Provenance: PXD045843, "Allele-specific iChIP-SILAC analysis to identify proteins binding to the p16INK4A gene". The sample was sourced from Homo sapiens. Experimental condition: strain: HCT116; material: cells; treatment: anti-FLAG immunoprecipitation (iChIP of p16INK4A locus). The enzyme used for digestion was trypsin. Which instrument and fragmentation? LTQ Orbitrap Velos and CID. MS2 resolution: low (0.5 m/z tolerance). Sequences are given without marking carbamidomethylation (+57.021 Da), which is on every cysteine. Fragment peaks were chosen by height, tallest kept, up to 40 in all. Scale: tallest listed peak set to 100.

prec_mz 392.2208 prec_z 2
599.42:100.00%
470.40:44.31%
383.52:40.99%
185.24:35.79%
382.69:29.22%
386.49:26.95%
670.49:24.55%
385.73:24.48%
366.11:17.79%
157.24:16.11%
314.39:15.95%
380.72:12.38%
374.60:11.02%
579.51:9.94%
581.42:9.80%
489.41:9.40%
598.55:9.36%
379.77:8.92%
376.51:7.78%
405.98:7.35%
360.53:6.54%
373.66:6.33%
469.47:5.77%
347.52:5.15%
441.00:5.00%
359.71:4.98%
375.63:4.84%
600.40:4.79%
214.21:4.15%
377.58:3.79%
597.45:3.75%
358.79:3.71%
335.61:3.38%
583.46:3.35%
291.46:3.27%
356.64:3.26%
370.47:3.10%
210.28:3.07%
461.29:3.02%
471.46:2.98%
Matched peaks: y2+ +GK[Label:13C(6)] 210.28 | y4+ +PY 470.40 | y5+ +E 599.42 | y6+ +A 670.49 | b2+ +LA 185.24 | b3+ +E 314.39 | y5-H2O+ 581.42 | a2+ 157.24 | prec-H2O++ 383.52 | y4+ isotope 471.46 | y5+ isotope 600.40
Peptide candidates:
* LAEPYGK[Label:13C(6)], very high
Mods: a heavy SILAC label on K7
Theoretical neutral mass: 782.4270 Da
Explained intensity: 55%
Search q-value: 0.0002
Source protein: Matrin-3 (MATR3, P43243)
Position in protein: 516-522
Organism: Homo sapiens